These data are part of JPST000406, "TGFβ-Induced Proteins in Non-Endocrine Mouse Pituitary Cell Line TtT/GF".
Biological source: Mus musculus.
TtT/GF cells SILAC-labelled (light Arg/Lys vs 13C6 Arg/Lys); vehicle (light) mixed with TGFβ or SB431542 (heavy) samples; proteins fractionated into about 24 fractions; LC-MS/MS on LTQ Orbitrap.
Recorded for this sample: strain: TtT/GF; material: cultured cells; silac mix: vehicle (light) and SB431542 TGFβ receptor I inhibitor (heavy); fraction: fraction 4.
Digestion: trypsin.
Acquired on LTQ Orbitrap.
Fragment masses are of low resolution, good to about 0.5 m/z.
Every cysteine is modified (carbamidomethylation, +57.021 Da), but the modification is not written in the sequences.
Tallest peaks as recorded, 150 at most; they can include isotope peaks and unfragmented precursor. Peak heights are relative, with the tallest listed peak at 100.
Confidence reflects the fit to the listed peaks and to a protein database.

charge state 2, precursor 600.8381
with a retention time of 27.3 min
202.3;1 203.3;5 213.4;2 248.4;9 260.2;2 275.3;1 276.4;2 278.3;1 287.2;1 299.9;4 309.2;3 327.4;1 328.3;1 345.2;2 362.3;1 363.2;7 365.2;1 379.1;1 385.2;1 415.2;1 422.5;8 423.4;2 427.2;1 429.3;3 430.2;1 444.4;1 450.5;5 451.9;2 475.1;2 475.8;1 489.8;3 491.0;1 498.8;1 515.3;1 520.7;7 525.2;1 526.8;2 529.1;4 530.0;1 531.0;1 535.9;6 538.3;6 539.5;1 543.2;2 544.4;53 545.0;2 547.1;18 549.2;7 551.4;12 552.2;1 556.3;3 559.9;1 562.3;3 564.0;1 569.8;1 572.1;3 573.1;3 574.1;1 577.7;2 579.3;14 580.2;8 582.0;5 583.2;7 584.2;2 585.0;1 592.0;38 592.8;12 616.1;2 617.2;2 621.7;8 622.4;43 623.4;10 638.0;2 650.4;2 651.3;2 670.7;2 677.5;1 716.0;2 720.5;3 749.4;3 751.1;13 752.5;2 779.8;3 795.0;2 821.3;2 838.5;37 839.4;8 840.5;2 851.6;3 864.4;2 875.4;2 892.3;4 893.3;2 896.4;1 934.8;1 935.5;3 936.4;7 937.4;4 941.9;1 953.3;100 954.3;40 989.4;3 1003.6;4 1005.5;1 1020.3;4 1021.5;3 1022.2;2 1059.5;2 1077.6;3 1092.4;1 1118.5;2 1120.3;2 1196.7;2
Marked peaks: 248.4 (b2), 309.2 (y2), 363.2 (b3), 422.5 (y3), 423.4 (y3 M+1), 544.4 (y9 2+), 551.4 (y4), 562.3 (b5-NH3), 579.3 (b5), 592.0 (prec-H2O 2+), 592.8 (prec-NH3 2+), 622.4 (y5), 623.4 (y5 M+1), 751.1 (y6), 838.5 (y7), 839.4 (y7 M+1), 935.5 (y8-H2O), 936.4 (y8-NH3), 937.4 (y8-NH3 M+1), 953.3 (y8), 954.3 (y8 M+1), 1003.6 (b9-NH3)
Rank 1: LK(+6.02)DSEAELQR(+6.02)
How sure: high
Could also be: nothing close
Chemical formula: C37[13C]12H85N15O19
Theoretical neutral mass: 1199.6549 Da
Intensity explained: 65%
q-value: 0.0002
Species: Mus musculus
Measured neutral mass: 1199.662 Da